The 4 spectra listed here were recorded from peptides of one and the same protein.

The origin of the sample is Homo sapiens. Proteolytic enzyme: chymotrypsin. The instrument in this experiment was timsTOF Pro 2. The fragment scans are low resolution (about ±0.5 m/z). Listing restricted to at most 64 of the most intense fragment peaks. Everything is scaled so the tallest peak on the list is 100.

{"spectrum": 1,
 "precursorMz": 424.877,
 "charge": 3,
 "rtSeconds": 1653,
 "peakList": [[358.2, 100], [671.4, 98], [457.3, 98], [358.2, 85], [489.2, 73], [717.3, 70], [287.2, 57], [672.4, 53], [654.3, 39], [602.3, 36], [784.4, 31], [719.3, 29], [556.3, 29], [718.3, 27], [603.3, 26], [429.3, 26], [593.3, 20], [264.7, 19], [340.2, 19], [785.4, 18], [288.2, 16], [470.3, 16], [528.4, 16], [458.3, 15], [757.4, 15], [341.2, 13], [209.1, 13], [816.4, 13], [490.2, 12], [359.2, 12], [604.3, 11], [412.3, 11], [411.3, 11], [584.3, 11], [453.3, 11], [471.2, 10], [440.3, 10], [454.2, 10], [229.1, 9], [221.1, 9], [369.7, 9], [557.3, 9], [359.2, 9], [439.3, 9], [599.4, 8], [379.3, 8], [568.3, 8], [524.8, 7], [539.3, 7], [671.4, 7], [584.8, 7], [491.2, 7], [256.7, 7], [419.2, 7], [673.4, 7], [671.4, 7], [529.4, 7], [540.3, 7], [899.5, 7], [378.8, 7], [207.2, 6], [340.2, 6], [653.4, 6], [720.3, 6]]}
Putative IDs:
  SNRVVDLMAHM	99%
Peak assignments: 229.1 b(4)++ | 287.2 y(2) | 340.2 b(3)-H2O or y(3)-H2O | 358.2 y(3) or b(3) | 429.3 a(4) | 439.3 b(4)-H2O | 440.3 b(4)-NH3 | 457.3 b(4) | 489.2 y(4) | 490.2 y(4) isotope | 539.3 b(5)-NH3 | 556.3 b(5) | 557.3 b(5) isotope | 593.3 y(10)++ | 602.3 y(5) | 653.4 b(6)-H2O | 671.4 b(6) | 717.3 y(6) | 718.3 y(6) isotope | 784.4 b(7) | 785.4 b(7) isotope | 816.4 y(7)

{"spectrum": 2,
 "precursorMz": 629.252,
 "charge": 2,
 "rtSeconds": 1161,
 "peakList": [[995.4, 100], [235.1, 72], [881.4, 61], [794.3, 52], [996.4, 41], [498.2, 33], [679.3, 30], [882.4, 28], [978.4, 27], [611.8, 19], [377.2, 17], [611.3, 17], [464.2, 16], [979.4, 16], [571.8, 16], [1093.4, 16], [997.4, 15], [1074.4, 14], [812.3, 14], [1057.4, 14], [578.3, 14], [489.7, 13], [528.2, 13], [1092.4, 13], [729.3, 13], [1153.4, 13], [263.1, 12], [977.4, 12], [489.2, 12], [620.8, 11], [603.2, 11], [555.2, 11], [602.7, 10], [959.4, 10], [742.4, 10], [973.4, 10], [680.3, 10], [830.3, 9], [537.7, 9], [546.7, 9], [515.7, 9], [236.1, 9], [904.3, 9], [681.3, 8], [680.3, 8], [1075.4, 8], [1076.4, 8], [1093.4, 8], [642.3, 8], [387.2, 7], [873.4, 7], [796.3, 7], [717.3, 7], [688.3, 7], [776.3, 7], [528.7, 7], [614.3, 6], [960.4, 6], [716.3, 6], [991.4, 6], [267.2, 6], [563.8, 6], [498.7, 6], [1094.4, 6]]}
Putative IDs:
  DFNSDTHSSTF	99%
Peak assignments: 235.1 a(2) | 263.1 b(2) | 267.2 y(2) | 377.2 b(3) | 464.2 b(4) | 498.2 y(9)++ | 546.7 b(10)++ | 571.8 y(10)++ | 578.3 y(5) | 679.3 y(6) | 776.3 y(7)-H2O | 794.3 y(7) | 881.4 y(8) | 882.4 y(8) isotope | 904.3 b(8) | 973.4 b(9)-H2O | 977.4 y(9)-H2O | 978.4 y(9)-NH3 | 979.4 y(9)-NH3 isotope | 991.4 b(9) | 995.4 y(9) | 996.4 y(9) isotope | 1074.4 b(10)-H2O | 1092.4 b(10)

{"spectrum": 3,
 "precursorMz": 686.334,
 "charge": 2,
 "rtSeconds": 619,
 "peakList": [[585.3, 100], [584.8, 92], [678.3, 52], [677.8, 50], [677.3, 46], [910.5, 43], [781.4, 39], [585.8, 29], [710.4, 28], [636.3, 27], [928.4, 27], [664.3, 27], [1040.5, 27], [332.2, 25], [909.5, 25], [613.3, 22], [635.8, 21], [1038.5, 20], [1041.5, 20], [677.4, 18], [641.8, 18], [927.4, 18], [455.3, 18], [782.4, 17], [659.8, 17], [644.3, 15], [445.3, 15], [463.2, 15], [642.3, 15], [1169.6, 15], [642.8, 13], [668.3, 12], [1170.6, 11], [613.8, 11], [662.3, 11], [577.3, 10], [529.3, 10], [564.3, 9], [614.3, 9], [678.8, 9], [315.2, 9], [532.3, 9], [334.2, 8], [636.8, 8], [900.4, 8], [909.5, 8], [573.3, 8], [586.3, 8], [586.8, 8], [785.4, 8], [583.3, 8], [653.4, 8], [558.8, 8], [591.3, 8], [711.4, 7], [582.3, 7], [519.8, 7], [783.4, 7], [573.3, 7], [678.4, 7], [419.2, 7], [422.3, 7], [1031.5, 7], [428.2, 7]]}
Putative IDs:
  TTMEKAGAHLQGGA	99%
Peak assignments: 315.2 y(4)-NH3 | 332.2 y(4) | 334.2 b(3) | 428.2 y(5)-NH3 | 445.3 y(5) | 463.2 b(4) | 519.8 y(11)++ | 564.3 y(6)-H2O | 573.3 b(5)-H2O | 582.3 y(6) | 584.8 b(11)++ | 585.3 y(12)++ | 591.3 b(5) | 635.8 y(13)++ | 644.3 b(6)-H2O | 653.4 y(7) | 662.3 b(6) | 677.3 prec-H2O++ | 710.4 y(8) | 711.4 y(8) isotope | 781.4 y(9) | 782.4 y(9) isotope | 909.5 y(10) | 927.4 b(9) | 1038.5 y(11) | 1040.5 b(10) | 1041.5 b(10) isotope | 1169.6 y(12) | 1170.6 y(12) isotope

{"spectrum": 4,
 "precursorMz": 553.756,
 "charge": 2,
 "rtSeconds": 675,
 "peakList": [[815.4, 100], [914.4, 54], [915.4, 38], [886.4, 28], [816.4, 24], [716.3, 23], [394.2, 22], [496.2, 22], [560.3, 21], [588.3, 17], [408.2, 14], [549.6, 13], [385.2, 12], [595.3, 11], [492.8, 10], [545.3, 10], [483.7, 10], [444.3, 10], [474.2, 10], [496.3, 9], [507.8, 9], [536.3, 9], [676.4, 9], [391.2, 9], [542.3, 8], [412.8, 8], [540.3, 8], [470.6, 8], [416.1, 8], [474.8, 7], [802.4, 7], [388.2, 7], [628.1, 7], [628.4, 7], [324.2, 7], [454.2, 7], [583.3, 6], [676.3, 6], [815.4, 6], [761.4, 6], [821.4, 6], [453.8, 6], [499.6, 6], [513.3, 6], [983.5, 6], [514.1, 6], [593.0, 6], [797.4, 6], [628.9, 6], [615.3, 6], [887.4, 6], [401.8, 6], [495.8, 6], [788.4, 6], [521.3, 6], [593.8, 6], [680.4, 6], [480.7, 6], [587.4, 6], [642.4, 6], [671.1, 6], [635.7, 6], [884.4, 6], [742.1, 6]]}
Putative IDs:
  GYTEHQVVSS	99%
Peak assignments: 391.2 y(4) | 408.2 b(7)++ | 560.3 a(5) | 588.3 b(5) | 716.3 b(6) | 797.4 b(7)-H2O | 815.4 b(7) | 886.4 y(8) | 887.4 y(8) isotope | 914.4 b(8) | 915.4 b(8) isotope | 983.5 b(9)-H2O

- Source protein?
  Glyceraldehyde-3-phosphate dehydrogenase (GAPDH, P04406).

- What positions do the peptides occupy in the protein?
  TTMEKAGAHLQGGA (103-116), GYTEHQVVSS (275-284), DFNSDTHSSTF (285-295), SNRVVDLMAHM (321-331).

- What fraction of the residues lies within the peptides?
  They account for 46 of the protein's 335 residues (14%).